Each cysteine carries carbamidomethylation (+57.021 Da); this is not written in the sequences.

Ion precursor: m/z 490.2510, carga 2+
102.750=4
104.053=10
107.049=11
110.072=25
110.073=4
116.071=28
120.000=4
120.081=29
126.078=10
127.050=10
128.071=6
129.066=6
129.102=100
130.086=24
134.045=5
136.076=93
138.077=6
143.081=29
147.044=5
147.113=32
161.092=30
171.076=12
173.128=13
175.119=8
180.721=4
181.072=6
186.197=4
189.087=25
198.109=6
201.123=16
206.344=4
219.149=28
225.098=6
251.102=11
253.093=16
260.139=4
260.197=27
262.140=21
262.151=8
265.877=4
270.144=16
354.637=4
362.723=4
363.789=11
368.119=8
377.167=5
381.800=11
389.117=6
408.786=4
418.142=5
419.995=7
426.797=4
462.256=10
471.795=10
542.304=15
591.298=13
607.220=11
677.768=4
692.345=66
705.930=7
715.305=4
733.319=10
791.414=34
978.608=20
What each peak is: [(129.10, "y1-H2O+"), (130.09, "y1-NH3+"), (147.11, "y1+"), (161.09, "a2+"), (171.08, "b2-H2O+"), (189.09, "b2+"), (260.20, "y2+"), (270.14, "b3-H2O+"), (462.26, "y4+"), (591.30, "y5+"), (692.35, "y6+"), (791.41, "y7+")]
Candidate peptides:
- STVTESDLK 0.99
Mods: none | Molecular formula: C40H70N10O18 | Calculated monoisotopic mass: 978.4870 Da | Intensity explained: 40% | Protein's organism: Synechocystis sp. | Observed mass: 978.487 Da

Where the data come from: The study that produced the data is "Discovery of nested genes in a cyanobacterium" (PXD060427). The sample was prepared from Synechocystis sp. PCC 6803. Enzyme: trypsin. MS/MS acquired on Q Exactive HF. Where isotope peaks gave a fragment's charge, it was converted to its singly charged m/z.